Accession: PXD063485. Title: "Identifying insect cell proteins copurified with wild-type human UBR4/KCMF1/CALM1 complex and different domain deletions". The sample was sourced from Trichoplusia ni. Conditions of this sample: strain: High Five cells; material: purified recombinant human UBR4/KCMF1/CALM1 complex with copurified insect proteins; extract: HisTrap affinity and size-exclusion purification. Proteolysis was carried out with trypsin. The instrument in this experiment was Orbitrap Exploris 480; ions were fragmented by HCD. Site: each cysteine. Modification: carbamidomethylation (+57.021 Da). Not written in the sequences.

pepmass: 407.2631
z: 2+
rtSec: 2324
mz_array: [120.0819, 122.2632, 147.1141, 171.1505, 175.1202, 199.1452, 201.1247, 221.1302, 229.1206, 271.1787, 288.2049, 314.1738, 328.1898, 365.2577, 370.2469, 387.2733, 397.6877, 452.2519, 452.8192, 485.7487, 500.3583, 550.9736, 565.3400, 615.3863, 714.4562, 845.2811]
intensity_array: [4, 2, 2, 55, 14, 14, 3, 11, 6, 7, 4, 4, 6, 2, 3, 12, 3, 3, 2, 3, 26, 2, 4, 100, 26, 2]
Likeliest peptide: VVDIVLR
Confidence: 0.99
Not ruled out: n/a
Elemental formula: C37H68N10O10
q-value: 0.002
Protein match: ubiquitinyl hydrolase 1 (LOC113492721, A0A7E5VD15)
Observed mass: 812.512 Da
Stretches of unproven order: none
Peak identities: {"a2": 171.1505, "y1": 175.1202, "b2": 199.1452, "int DI-CO": 201.1247, "int DI": 229.1206, "y2-NH3": 271.1787, "y2": 288.2049, "b3": 314.1738, "int VDI": 328.1898, "y3-NH3": 370.2469, "y3": 387.2733, "y4": 500.3583, "y5": 615.3863, "y6": 714.4562}